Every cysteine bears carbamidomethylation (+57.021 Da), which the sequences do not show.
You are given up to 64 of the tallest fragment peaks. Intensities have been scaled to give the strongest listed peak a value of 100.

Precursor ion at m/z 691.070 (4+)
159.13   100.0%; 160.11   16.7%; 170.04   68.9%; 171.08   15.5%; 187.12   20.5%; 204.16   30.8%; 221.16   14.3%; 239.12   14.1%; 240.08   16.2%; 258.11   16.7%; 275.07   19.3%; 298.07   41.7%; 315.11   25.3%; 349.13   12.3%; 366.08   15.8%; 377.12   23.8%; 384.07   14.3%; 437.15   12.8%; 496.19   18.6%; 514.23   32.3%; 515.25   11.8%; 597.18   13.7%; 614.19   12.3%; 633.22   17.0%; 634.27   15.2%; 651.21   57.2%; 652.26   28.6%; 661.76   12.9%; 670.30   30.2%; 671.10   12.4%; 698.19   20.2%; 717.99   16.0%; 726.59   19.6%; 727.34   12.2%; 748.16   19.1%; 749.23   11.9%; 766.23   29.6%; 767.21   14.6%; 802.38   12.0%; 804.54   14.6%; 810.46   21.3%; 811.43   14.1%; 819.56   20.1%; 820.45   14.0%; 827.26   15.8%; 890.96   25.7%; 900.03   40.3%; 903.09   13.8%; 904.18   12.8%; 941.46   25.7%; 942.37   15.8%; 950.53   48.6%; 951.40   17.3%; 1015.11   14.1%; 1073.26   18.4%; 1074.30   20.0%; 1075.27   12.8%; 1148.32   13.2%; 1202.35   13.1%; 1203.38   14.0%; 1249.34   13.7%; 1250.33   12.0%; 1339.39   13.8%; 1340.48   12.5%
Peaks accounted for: 377.12 = y3 +TEK | 514.23 = y4 +H | 651.21 = y5 +H | 766.23 = y6 +N[+0.9840] | 1202.35 = y10 | 1339.39 = y11 +H | 670.30 = y11²⁺ | 727.34 = y12²⁺ +L | 900.03 = y15²⁺ +CSV | 950.53 = y16²⁺ +T | 1074.30 = y18²⁺ +TF | 315.11 = b2 +WQ | 614.19 = b5 +QGN | 496.19 = y4-H2O | 633.22 = y5-H2O | 890.96 = y15-H2O²⁺ | 941.46 = y16-H2O²⁺ | 298.07 = b2-NH3 | 597.18 = b5-NH3 | 698.19 = b6-NH3 | 159.13 = immonium W | 515.25 = y4 iso1 | 652.26 = y5 iso1 | 767.21 = y6 iso1 | 1340.48 = y11 iso1
Assignment: WQQGNTFTCSVLHEGLHN[+0.9840]HHTEK
Probability correct: 90%
Theoretical neutral mass: 2760.2463 Da | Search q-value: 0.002 | Measured neutral mass: 2760.251 Da | Order taken from the database: W1-Q2, Q3-N5, T6-F7, C9-V11, E14-H17, T21-K23

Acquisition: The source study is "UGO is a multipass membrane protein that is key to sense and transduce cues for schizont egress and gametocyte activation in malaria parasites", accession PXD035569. Organism of origin: Plasmodium berghei ANKA. Experimental condition: strain: ANKA; material: purified gametocytes; extract: co-immunoprecipitation, on-bead trypsin digest. Enzyme: trypsin. Mass spectrometer: Orbitrap Fusion Lumos. Fragment masses are of low resolution, good to about 0.5 m/z.